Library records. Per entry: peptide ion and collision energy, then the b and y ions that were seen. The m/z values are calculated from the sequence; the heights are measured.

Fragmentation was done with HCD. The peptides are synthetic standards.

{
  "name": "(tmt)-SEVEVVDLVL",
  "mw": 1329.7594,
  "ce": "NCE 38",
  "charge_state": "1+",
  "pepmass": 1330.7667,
  "peak_list": [[317.202, 11, "b1"], [446.245, 49, "b2"], [545.313, 29, "b3"], [674.356, 100, "b4"], [773.424, 39, "b5"], [872.493, 13, "b6"], [987.520, 61, "b7"], [1100.604, 6, "b8"]]
}

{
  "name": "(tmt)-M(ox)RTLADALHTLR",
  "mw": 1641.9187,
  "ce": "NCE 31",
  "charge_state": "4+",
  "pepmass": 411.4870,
  "peak_list": [[175.119, 28, "y1"], [263.658, 50, "y4++"], [267.157, 2, "b2++"], [288.203, 17, "y2"], [320.200, 4, "y5++"], [355.719, 10, "y6++"], [374.223, 2, "b4++"], [389.251, 100, "y3"], [409.741, 3, "b5++"], [413.233, 6, "y7++"], [422.914, 3, "y11+++"], [448.751, 8, "y8++"], [467.255, 68, "b6++"], [490.276, 1, "b11+++"], [502.773, 46, "b7++"], [505.293, 6, "y9++"], [526.310, 53, "y4"], [533.307, 1, "b2"], [559.315, 28, "b8++"], [639.394, 4, "y5"], [710.431, 2, "y6"], [825.458, 2, "y7"], [896.495, 4, "y8"], [933.503, 3, "b6"], [1004.540, 6, "b7"]]
}

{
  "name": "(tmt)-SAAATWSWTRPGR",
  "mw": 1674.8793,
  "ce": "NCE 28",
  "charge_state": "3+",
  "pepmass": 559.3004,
  "peak_list": [[175.119, 38, "y1"], [243.151, 9, "y4++"], [317.202, 13, "b1"], [329.193, 70, "y3"], [386.714, 13, "y6++"], [388.239, 11, "b2"], [430.230, 16, "y7++"], [459.276, 21, "b3"], [485.294, 10, "y4"], [523.270, 17, "y8++"], [530.314, 59, "b4"], [573.794, 10, "y9++"], [586.342, 21, "y5"], [631.361, 100, "b5"], [644.831, 11, "y11++"], [674.354, 63, "b10++"], [680.349, 26, "y12++"], [751.391, 40, "b12++"], [772.421, 12, "y6"], [817.441, 16, "b6"], [859.453, 11, "y7"], [904.473, 20, "b7"]]
}

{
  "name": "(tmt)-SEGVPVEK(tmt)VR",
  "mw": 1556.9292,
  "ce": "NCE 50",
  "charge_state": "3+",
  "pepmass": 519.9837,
  "peak_list": [[175.119, 56, "y1"], [274.187, 6, "y2"], [316.226, 3, "y3++"], [317.202, 20, "b1"], [446.245, 48, "b2"], [478.808, 8, "y6++"], [503.266, 100, "b3"], [602.335, 45, "b4"], [631.445, 5, "y3"], [699.387, 3, "b5"], [760.488, 4, "y4"], [798.456, 5, "b6"], [859.556, 3, "y5"], [927.498, 2, "b7"], [956.609, 20, "y6"], [1112.699, 1, "y8"]]
}

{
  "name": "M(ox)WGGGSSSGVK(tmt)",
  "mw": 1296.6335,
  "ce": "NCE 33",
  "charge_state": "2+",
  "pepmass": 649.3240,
  "peak_list": [[334.122, 47, "b2"], [376.276, 53, "y1"], [391.143, 17, "b3"], [475.344, 14, "y2"], [532.366, 41, "y3"], [575.806, 8, "y10++"], [592.218, 5, "b6"], [619.398, 43, "y4"], [706.430, 38, "y5"], [793.462, 21, "y6"], [850.483, 20, "y7"], [907.505, 40, "y8"], [964.526, 100, "y9"], [1150.605, 5, "y10"]]
}

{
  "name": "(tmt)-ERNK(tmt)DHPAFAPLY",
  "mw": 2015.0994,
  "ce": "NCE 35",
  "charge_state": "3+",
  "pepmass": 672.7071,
  "peak_list": [[182.081, 11, "y1"], [295.165, 10, "y2"], [359.213, 4, "b1"], [392.218, 18, "y3"], [463.255, 2, "y4"], [493.811, 3, "b4++"], [551.324, 100, "b5++"], [619.854, 29, "b6++"], [629.357, 3, "b3"], [668.380, 7, "b7++"], [703.899, 22, "b8++"], [777.433, 23, "b9++"], [812.952, 18, "b10++"], [1101.642, 7, "b5"], [1238.701, 2, "b6"]]
}

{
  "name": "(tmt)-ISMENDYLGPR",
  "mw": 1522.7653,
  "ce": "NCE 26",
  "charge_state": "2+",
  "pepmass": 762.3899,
  "peak_list": [[175.119, 5, "y1"], [272.172, 3, "y2"], [329.193, 5, "y3"], [343.254, 38, "b1"], [430.286, 10, "b2"], [442.277, 4, "y4"], [561.327, 6, "b3"], [605.341, 100, "y5"], [690.369, 13, "b4"], [804.412, 4, "b5"], [834.410, 12, "y7"], [919.439, 94, "b6"], [963.453, 6, "y8"], [1082.503, 18, "b7"], [1094.494, 10, "y9"], [1181.526, 61, "y10"], [1195.587, 23, "b8"], [1252.608, 15, "b9"]]
}

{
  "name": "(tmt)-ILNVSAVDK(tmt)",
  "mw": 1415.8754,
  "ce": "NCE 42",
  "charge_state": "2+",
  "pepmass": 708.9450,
  "peak_list": [[343.254, 98, "b1"], [376.276, 100, "y1"], [456.338, 40, "b2"], [491.303, 25, "y2"], [570.381, 62, "b3"], [590.371, 15, "y3"], [661.408, 11, "y4"], [669.450, 17, "b4"], [748.440, 20, "y5"], [756.482, 17, "b5"], [827.519, 9, "b6"], [847.509, 7, "y6"], [926.587, 4, "b7"], [961.552, 7, "y7"], [1041.614, 6, "b8"], [1074.636, 8, "y8"]]
}

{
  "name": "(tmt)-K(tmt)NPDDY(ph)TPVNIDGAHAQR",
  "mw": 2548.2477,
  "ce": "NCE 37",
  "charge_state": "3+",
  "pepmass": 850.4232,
  "peak_list": [[175.119, 16, "y1"], [256.140, 1, "y4++"], [294.218, 9, "b1++"], [303.178, 5, "y2"], [351.239, 27, "b2++"], [374.215, 9, "y3"], [377.683, 2, "y7++"], [399.766, 3, "b3++"], [457.279, 52, "b4++"], [491.247, 3, "y9++"], [511.274, 8, "y4"], [514.792, 100, "b5++"], [582.311, 4, "y5"], [587.428, 11, "b1"], [589.307, 8, "y11++"], [636.307, 27, "b6++"], [639.332, 74, "y6"], [686.831, 31, "b7++"], [701.471, 17, "b2"], [735.358, 6, "b8++"], [754.359, 26, "y7"], [784.892, 10, "b9++"], [841.913, 7, "b10++"], [867.443, 12, "y8"], [913.551, 4, "b4"], [955.969, 3, "b12++"], [981.486, 28, "y9"], [1028.578, 7, "b5"], [1080.554, 7, "y10"], [1177.607, 31, "y11"], [1188.075, 2, "b17++"], [1271.607, 2, "b6"], [1278.655, 3, "y12"], [1372.655, 3, "b7"], [1521.685, 5, "y13"], [1636.712, 2, "y14"]]
}

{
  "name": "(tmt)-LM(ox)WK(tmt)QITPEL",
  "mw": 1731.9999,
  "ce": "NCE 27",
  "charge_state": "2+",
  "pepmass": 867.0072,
  "peak_list": [[343.254, 5, "b1"], [358.197, 21, "y3"], [459.245, 8, "y4"], [490.290, 2, "b2"], [581.346, 5, "b5++"], [637.888, 27, "b6++"], [676.369, 1, "b3"], [688.412, 100, "b7++"], [736.939, 1, "b8++"], [801.460, 23, "b9++"], [1057.646, 2, "y7"], [1274.770, 3, "b6"], [1375.817, 7, "b7"], [1390.760, 1, "y9"]]
}

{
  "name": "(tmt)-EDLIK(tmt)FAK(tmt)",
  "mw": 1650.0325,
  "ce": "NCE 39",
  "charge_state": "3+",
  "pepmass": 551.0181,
  "peak_list": [[359.213, 24, "b1"], [376.276, 35, "y1"], [447.313, 35, "y2"], [474.240, 96, "b2"], [476.323, 28, "y4++"], [529.337, 38, "b5++"], [532.865, 25, "y5++"], [587.324, 34, "b3"], [589.407, 100, "y6++"], [594.381, 46, "y3"], [602.871, 19, "b6++"], [638.389, 23, "b7++"], [646.921, 36, "y7++"], [700.408, 23, "b4"], [951.639, 7, "y4"]]
}

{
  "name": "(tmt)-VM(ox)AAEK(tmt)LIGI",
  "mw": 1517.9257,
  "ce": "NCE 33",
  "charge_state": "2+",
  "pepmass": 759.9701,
  "peak_list": [[329.239, 44, "b1"], [476.274, 11, "b2"], [547.311, 5, "b3"], [552.828, 19, "b6++"], [609.370, 62, "b7++"], [618.348, 5, "b4"], [665.912, 100, "b8++"], [694.423, 30, "b9++"], [747.391, 8, "b5"], [772.549, 16, "y5"], [901.592, 8, "y6"], [972.629, 7, "y7"], [1043.666, 10, "y8"], [1190.702, 9, "y9"]]
}

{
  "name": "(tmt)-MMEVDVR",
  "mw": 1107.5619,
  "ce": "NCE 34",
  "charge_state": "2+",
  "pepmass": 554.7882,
  "peak_list": [[175.119, 10, "y1"], [274.187, 100, "y2"], [361.211, 5, "b1"], [488.283, 1, "y4"], [492.251, 4, "b2"], [621.294, 11, "b3"], [720.362, 6, "b4"], [748.366, 2, "y6"], [835.389, 72, "b5"], [934.458, 2, "b6"]]
}

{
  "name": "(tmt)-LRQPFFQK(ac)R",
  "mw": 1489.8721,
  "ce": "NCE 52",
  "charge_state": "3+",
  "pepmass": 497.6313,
  "peak_list": [[175.119, 100, "y1"], [250.181, 64, "b2++"], [314.211, 24, "b3++"], [343.254, 67, "b1"], [345.224, 28, "y2"], [362.737, 17, "b4++"], [436.271, 14, "b5++"], [473.283, 24, "y3"], [499.355, 55, "b2"], [509.805, 3, "b6++"], [573.835, 2, "b7++"], [574.820, 1, "y8++"], [620.352, 29, "y4"], [627.414, 3, "b3"], [767.420, 14, "y5"], [864.473, 14, "y6"], [871.535, 3, "b5"], [992.531, 3, "y7"], [1018.604, 2, "b6"]]
}